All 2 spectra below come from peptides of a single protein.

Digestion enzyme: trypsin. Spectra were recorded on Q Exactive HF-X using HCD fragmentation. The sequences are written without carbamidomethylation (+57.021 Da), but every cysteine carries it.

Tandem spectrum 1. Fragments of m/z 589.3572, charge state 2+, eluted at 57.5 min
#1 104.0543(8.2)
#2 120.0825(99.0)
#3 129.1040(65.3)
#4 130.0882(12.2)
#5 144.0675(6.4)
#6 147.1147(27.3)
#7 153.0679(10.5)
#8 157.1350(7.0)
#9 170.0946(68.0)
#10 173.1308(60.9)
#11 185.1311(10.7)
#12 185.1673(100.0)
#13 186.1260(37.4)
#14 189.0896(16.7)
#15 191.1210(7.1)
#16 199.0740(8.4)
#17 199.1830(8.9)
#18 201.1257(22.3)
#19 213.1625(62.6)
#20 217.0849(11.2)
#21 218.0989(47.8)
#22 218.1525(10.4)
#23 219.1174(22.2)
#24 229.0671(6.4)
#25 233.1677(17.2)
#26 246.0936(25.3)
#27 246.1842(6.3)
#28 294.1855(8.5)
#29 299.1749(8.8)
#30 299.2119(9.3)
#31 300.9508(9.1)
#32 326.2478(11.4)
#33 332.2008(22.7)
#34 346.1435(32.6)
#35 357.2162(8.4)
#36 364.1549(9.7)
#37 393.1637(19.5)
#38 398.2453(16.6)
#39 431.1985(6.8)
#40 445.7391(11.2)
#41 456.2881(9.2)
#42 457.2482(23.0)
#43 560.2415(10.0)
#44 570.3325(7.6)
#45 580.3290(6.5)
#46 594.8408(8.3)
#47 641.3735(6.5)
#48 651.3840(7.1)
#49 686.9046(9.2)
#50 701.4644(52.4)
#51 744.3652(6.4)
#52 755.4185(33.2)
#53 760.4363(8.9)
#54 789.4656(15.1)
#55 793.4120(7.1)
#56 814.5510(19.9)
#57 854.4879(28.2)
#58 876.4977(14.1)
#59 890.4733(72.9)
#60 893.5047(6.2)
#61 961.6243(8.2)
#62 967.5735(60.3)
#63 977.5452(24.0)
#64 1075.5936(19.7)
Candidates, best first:
1. DTFIGSVLVVK, fairly confident
Identified fragments: 120.0825: immonium F, 129.1040: y1-H2O, 130.0882: y1-NH3, 147.1147: y1, 189.0896: a2, 199.0740: b2-H2O, 217.0849: b2, 246.1842: y2, 346.1435: b3-H2O, 357.2162: internal-IGSV, 364.1549: b3, 701.4644: y7, 814.5510: y8, 961.6243: y9

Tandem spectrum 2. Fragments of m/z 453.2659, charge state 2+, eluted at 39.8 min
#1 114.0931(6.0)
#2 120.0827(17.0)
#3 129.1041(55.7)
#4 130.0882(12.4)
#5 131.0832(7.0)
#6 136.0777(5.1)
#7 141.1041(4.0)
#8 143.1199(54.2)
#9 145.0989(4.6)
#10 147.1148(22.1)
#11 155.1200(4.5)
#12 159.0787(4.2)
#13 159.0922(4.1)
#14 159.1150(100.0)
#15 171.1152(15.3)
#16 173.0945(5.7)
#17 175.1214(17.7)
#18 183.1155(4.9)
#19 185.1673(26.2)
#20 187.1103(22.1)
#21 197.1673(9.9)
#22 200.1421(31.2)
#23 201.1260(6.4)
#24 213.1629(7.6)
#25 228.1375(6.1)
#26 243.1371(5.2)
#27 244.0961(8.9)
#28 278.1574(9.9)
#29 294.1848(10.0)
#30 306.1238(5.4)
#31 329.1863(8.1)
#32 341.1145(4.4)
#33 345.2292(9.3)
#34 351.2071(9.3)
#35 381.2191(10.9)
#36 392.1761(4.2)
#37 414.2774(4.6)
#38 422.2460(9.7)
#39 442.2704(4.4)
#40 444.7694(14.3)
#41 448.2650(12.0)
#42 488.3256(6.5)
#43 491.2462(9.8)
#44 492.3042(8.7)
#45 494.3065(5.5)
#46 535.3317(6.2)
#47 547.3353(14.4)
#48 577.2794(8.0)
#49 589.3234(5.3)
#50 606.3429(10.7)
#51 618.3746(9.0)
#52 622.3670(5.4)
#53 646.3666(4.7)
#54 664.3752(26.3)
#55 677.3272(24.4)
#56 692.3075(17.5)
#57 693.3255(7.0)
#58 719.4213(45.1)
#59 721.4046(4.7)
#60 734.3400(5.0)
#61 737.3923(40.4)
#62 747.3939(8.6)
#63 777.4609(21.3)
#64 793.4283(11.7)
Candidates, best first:
1. SVTAVGIMK, confident
Identified fragments: 129.1041: y1-H2O, 130.0882: y1-NH3, 147.1148: y1, 159.1150: a2, 187.1103: b2, 228.1375: internal-AVG, 278.1574: y2, 329.1863: internal-TAVG, 351.2071: y7-H2O^2+, 448.2650: y4, 547.3353: y5, 618.3746: y6, 719.4213: y7
Probable second peptide in the scan: KIEIAGFK [z=2] - 294.1848: y2, 422.2460: y4, 535.3317: y5, 664.3752: y6, 777.4609: y7

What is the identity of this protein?
Serine hydrolase (RAK27_01975, A0AAW9JZ55, Carnobacterium maltaromaticum).

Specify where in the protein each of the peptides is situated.
DTFIGSVLVVK (107-117), SVTAVGIMK (152-160).

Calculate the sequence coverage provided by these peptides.
5% of the protein: 20 of 412 residues.